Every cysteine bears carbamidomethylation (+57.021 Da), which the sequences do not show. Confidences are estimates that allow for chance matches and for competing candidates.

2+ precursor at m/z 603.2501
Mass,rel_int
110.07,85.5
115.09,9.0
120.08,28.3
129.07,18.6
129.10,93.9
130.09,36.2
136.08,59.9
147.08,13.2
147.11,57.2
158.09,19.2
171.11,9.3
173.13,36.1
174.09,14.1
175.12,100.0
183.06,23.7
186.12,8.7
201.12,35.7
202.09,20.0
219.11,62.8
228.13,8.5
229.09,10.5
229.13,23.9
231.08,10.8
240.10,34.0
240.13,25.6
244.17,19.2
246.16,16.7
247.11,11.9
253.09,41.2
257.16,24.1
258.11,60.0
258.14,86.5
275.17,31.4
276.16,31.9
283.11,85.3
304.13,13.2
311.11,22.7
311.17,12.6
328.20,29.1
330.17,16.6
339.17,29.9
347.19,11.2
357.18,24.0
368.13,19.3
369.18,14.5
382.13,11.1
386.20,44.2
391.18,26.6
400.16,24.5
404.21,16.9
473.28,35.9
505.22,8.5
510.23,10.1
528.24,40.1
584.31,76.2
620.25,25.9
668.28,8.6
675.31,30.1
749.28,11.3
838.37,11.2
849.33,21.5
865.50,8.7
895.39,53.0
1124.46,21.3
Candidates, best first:
1. M[Oxidation]YGYFHDEK (confidence 99%)
Modified residues: oxidation on M1
Chemical formula: C55H72N12O17S
Calculated monoisotopic mass: 1204.4859 Da
Error: -0.2 ppm
Matched intensity: 44%
Residues whose order the peaks leave open: M1-Y2
Ions assigned:
  147.11 y1+
  276.16 y2+
  391.18 y3+
  528.24 y4+
  675.31 y5+
  838.37 y6+
  895.39 y7+
  311.11 b2+
  368.13 b3+
  129.10 y1-H2O+
  130.09 y1-NH3+
  258.14 y2-H2O+
  510.23 y4-H2O+
  247.11 b2-CH4SO+
  304.13 b3-CH4SO+
  283.11 a2+
  382.13 int HDE
  400.16 int FHD
  505.22 int GYFH
  110.07 imm H
  120.08 imm F
  136.08 imm Y

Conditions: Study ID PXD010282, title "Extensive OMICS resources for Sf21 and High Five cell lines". Species listed for the study: Spodoptera frugiperda and Trichoplusia ni. Conditions of this sample: strain: Sf21; material: cells; extract: tryptic peptides, high pH reversed-phase prefractionated; method: MaxQuant Andromeda peak list, HCD FTMS. The protein sample was treated with trypsin for digestion. Fragment peaks have been charge-reduced to 1+ wherever their charge could be determined.